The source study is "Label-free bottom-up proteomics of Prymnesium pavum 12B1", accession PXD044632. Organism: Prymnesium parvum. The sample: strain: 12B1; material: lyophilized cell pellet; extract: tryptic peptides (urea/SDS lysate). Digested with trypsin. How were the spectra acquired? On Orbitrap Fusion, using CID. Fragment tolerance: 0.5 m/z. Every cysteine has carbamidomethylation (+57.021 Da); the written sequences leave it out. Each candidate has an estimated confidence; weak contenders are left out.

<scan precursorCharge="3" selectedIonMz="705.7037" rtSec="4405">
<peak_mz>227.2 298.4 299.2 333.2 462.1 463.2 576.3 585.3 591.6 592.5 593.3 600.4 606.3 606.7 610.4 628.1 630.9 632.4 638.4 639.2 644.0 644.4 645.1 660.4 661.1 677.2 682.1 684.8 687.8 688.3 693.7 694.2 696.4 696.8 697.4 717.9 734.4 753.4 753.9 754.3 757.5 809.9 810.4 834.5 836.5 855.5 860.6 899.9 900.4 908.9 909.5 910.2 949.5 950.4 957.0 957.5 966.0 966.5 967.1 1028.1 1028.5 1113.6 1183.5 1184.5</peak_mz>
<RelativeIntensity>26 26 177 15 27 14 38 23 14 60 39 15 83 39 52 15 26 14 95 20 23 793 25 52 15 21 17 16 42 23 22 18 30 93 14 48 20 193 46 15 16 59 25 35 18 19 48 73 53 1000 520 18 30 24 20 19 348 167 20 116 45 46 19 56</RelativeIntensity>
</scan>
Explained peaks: 299.2 b3 | 592.5 b6-H2O | 606.3 y16(3+) | 610.4 b6 | 638.4 y17-H2O(3+) | 644.4 y17(3+) | 717.9 y12(2+) | 753.4 y13(2+) | 809.9 y14(2+) | 860.6 y15(2+) | 908.9 y16(2+) | 966.0 y17(2+)
Candidate sequences: {"ALNPTLADDYQRPSVVVEK": 0.90}
Formula: C93H151N25O31 | Mass error: -5.4 ppm | Cleavages seen: 6 of 18 | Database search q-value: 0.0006 | From protein: EFHB C-terminal EF-hand domain-containing protein (AB1Y20_023130, A0AB34JDV2) | Taxon: Prymnesium parvum